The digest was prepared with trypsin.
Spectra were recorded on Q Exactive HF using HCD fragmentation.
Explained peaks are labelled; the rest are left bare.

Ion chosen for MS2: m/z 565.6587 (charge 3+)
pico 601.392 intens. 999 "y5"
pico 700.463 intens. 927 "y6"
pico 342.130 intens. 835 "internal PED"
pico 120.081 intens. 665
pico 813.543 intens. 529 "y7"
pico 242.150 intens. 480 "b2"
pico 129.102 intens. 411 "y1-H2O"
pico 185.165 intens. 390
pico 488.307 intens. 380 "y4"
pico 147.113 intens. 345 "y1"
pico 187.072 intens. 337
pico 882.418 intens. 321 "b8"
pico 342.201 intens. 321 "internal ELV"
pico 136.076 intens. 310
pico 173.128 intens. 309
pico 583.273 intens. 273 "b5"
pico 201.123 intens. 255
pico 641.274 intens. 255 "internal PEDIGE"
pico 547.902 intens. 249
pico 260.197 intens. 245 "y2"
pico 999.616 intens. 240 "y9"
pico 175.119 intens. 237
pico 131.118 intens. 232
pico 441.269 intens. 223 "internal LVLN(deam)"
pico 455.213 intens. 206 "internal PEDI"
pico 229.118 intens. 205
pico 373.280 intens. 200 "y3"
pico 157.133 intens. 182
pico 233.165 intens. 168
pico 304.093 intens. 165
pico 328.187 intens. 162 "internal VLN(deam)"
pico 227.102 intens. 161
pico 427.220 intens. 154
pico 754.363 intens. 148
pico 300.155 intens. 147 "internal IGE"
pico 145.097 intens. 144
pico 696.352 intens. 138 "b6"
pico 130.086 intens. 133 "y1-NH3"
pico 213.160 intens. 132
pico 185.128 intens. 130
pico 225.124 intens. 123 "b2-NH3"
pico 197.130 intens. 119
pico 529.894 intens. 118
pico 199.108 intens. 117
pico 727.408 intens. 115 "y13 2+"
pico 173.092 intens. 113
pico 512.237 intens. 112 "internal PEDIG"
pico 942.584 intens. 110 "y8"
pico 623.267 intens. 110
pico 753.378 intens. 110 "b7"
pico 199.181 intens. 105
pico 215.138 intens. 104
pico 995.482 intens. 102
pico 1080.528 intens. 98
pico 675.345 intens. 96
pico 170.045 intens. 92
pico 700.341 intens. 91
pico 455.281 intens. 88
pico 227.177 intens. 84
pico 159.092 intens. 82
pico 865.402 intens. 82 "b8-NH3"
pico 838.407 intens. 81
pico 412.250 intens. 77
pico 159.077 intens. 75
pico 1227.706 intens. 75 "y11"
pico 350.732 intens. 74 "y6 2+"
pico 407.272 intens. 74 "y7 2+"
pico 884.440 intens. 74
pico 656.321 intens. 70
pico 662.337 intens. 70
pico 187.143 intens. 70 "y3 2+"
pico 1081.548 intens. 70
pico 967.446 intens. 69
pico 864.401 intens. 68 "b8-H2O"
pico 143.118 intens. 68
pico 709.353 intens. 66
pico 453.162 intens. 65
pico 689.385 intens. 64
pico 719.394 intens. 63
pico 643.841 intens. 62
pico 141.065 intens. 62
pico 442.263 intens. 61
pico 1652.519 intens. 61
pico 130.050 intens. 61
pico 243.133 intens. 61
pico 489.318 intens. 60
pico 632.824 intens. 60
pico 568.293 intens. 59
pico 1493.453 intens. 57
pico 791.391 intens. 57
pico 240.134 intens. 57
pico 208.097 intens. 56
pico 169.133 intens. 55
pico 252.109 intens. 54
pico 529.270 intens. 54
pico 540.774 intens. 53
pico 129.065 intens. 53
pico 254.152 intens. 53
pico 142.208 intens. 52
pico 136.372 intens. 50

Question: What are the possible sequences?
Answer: IQPEDIGELVLN(deam)LLK [99%]

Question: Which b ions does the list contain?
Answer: b2, b5, b6, b7 and b8.

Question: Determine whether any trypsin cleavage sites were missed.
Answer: No, none.

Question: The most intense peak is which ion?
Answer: The identity of the m/z 601.392 peak is y5: the last 5 residues (LNLLK), charge 1+.